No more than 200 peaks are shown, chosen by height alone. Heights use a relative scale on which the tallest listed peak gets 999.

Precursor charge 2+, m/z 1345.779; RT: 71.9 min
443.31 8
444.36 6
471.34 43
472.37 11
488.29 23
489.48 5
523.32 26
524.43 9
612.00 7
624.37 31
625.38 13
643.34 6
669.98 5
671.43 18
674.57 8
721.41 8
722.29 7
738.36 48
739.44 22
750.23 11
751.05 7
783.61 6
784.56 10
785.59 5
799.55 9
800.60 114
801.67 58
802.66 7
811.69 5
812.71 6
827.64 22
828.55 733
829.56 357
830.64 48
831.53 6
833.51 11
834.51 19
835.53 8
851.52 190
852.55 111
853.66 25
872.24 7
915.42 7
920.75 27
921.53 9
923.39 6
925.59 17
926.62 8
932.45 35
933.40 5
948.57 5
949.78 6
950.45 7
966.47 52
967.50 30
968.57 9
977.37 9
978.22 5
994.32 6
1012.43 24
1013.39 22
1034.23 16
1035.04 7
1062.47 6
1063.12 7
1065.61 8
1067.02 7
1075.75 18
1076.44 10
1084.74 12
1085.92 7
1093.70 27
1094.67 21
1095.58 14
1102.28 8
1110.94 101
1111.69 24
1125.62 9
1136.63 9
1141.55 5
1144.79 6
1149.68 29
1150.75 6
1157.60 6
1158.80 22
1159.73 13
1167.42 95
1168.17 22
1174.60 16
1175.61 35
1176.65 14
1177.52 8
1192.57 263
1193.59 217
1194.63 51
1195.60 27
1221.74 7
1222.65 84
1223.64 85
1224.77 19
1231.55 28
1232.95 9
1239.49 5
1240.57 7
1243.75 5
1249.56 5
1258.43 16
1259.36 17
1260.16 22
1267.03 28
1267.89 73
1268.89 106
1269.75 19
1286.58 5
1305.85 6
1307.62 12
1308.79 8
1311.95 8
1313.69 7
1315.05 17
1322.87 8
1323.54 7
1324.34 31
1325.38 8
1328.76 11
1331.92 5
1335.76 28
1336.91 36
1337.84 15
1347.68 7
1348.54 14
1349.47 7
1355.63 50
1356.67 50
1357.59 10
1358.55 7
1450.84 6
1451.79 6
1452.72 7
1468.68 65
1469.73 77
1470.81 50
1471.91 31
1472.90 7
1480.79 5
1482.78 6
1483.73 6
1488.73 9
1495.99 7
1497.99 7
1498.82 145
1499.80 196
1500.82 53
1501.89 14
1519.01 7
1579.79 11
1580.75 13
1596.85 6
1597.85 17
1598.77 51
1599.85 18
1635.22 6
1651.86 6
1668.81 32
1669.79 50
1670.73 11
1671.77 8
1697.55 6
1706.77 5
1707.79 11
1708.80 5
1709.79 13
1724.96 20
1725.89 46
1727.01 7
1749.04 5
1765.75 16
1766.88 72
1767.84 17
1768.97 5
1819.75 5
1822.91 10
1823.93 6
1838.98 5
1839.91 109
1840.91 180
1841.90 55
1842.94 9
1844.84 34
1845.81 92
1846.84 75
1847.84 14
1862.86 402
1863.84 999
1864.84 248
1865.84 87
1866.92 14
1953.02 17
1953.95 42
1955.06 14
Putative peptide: [TMT6plex]-QLK[TMT6plex]PPAELYPEDINTFK[TMT6plex] (prob. 99%)
Modifications: a TMT 6/10/11-plex tag on the N-terminus, a TMT 6/10/11-plex tag on K3 and a TMT 6/10/11-plex tag on K17
Chemical formula: C117[13C]12H203N24[15N]3O34
Theoretical neutral mass: 2689.5299 Da
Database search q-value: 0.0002
Protein's organism: Mus musculus
Measured neutral mass: 2689.543 Da
Annotation: 523.32 y2, 624.37 y3, 738.36 y4, 851.52 y5, 966.47 y6, 1192.57 y8, 1355.63 y9, 1468.68 y10, 1668.81 y12, 1862.86 y14, 1110.94 y15^2, 1167.42 y16^2, 471.34 b2, 828.55 b3, 1093.70 b6, 1222.65 b7, 1335.76 b8, 1498.82 b9, 1839.91 b12, 1175.61 y8-17, 1844.84 y14-18, 1845.81 y14-17, 800.60 a3, 472.37 b2 13C, 524.43 y2 13C, 625.38 y3 13C, 739.44 y4 13C, 829.56 b3 13C, 852.55 y5 13C, 967.50 y6 13C, 1094.67 b6 13C, 1176.65 y8-17 13C, 1193.59 y8 13C, 1356.67 y9 13C, 1846.84 y14-17 13C

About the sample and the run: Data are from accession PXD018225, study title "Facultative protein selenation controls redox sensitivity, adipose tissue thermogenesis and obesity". The sample is from Mus musculus. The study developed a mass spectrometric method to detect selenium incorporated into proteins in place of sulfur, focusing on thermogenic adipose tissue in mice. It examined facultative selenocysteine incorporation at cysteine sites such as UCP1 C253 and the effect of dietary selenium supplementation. Enzyme used for proteolysis: trypsin. Instrument: LTQ Orbitrap Velos, CID. Fragment masses are of low resolution, good to about 0.5 m/z.